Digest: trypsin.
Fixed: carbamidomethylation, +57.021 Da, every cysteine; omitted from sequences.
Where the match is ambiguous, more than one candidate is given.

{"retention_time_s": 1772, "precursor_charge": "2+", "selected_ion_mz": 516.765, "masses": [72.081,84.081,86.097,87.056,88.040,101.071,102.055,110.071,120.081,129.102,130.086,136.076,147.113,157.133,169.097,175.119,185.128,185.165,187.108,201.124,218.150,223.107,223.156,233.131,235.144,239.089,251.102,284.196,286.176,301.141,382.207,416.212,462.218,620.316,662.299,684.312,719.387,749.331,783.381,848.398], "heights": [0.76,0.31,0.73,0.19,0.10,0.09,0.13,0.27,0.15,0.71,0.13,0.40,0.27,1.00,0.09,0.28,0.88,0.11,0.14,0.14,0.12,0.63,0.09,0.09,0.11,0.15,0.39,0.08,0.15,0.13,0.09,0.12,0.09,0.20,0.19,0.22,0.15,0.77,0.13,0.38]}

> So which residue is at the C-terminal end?
Lysine (K).

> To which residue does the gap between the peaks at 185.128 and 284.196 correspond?
A difference of 99.068 is observed; it matches valine (V), residue mass 99.068.

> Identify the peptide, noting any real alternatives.
ALVSAEDEAK
ID confidence: very strong

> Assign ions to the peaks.
a(2) (157.133), b(2) (185.128), y(7) (749.331), V immonium (72.081), L/I immonium (86.097), y(1)-18 (129.102), y(8) (848.398), K-17 immonium (84.081), y(1) (147.113), y(6) (662.299), y(2)-17 (201.124), internal VS (187.108), E immonium (102.055), y(1)-17 (130.086), y(2) (218.150), D immonium (88.040), internal VS-18 (169.097), y(4) (462.218), b(3) (284.196)

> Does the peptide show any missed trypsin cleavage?
No missed cleavages.

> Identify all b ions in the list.
b2 and b3.

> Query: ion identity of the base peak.
The signal at m/z 157.133 is annotated a(2): the first 2 residues (AL), charge 1+, minus CO.

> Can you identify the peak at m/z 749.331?
m/z 749.331 is y(7): the last 7 residues (SAEDEAK), charge 1+.